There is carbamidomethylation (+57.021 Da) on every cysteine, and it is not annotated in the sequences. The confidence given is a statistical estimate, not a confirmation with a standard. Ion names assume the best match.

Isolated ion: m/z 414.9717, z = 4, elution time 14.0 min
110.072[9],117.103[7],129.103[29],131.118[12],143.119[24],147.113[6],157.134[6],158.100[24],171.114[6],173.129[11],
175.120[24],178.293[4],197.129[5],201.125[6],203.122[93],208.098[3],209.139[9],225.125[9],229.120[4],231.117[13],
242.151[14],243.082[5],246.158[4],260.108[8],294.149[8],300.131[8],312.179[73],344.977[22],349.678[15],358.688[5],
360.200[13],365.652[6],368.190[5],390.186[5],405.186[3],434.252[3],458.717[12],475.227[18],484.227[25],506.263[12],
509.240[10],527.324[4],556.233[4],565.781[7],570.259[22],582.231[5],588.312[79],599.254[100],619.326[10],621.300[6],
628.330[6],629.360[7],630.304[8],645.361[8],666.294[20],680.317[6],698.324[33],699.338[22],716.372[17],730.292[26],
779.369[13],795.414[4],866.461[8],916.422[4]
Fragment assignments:
110.072 → imm H
143.119 → a2
171.114 → b2
175.120 → y1
390.186 → y6++
434.252 → y3
458.717 → y7++
509.240 → y8++
527.324 → b5
565.781 → y9++
619.326 → y5
621.300 → y10-H2O++
630.304 → y10++
779.369 → y6
916.422 → y7
Peptide: GLKVEITHCGQMKR
Conf.: probable, 90%
Formula: C69H121N23O20S2
Monoisotopic mass: 1655.8600 Da
Share of listed intensity explained: 15%
Species: Homo sapiens
Neutral mass: 1655.858 Da
Order not fixed by the main ion series: G1-L2, K3-V4, G10-Q11, M12-K13

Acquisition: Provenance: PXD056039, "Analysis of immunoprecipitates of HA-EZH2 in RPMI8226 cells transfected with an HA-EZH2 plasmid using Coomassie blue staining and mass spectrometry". Taxon: Homo sapiens. Conditions of this sample: strain: RPMI8226; material: myeloma cell line immunoprecipitate; genotype: transfected with HA-EZH2 plasmid; treatment: anti-HA immunoprecipitation (bait HA-EZH2); extract: anti-HA immunoprecipitate, SDS-PAGE gel band, trypsin digest. Proteins were subjected to digestion with trypsin. Mass spectrometer LTQ Orbitrap, fragmentation HCD.